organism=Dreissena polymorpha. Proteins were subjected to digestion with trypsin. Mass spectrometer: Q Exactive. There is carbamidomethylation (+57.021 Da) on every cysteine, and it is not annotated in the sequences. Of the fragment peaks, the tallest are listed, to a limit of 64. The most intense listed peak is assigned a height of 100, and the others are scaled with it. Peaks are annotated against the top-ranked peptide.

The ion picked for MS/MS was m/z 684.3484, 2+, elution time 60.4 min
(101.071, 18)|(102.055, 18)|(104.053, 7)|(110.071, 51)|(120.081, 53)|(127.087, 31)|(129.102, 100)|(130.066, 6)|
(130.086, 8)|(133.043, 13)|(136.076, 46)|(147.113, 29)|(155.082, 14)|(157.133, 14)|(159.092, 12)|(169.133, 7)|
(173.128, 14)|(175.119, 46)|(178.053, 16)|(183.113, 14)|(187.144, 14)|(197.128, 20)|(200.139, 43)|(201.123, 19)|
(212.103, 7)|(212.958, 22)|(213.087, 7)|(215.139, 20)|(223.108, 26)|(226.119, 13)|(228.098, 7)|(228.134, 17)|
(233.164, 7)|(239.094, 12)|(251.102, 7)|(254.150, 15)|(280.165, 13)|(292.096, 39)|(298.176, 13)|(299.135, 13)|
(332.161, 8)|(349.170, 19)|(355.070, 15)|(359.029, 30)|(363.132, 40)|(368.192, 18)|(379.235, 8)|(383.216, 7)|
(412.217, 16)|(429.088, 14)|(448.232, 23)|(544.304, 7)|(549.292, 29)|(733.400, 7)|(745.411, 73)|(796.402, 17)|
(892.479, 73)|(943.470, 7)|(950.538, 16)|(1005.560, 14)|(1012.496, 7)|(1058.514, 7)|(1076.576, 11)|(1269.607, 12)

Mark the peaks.
147.113 y1 +K, 349.170 y3 +SD, 448.232 y4 +V, 549.292 y5 +T, 745.411 y7 +PV, 892.479 y8 +F, 1005.560 y9 +L, 292.096 b3 +SGM(+15.99), 363.132 b4 +A, 129.102 y1-H2O, 130.086 y1-NH3, 228.098 b3-CH4SO, 299.135 b4-CH4SO, 412.217 b5-CH4SO, 280.165 int PVT-H2O, 298.176 int PVT, 104.053 M immonium, 120.081 F immonium

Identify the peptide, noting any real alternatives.
1. SGM(+15.99)ALFPVTVSDK 99%

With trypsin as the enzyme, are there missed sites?
Missed cleavages: none.